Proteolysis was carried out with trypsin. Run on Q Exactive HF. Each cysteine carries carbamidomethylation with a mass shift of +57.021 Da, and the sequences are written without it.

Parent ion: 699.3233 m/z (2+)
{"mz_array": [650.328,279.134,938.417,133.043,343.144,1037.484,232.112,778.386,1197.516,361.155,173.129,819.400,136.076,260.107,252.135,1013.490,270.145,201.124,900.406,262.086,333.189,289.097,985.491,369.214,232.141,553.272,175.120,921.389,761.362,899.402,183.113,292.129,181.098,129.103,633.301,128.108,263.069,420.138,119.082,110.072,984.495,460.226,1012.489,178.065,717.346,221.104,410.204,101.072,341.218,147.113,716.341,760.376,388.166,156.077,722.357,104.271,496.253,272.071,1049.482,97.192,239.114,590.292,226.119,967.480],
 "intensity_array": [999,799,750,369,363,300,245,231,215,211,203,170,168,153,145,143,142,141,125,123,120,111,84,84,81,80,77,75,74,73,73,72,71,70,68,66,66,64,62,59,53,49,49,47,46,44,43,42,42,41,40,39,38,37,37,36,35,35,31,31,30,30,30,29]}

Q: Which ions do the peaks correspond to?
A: 175.120 [y1] | 232.141 [y2] | 333.189 [y3] | 496.253 [y4] | 553.272 [y5] | 650.328 [y6] | 778.386 [y7] | 938.417 [y8] | 1037.484 [y9] | 1197.516 [y10] | 201.124 [b2] | 361.155 [b3] | 460.226 [b4] | 633.301 [y6-NH3] | 760.376 [y7-H2O] | 761.362 [y7-NH3] | 921.389 [y8-NH3] | 183.113 [b2-H2O] | 343.144 [b3-H2O] | 173.129 [a2] | 226.119 [internal QP] | 232.112 [internal CV-CO] | 260.107 [internal CV] | 262.086 [internal TC] | 289.097 [internal CQ] | 388.166 [internal VCQ] | 420.138 [internal CVC] | 101.072 [imm. Q] | 133.043 [imm. C(cam)] | 136.076 [imm. Y]

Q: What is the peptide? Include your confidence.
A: VTCVCQPGYTGR 0.99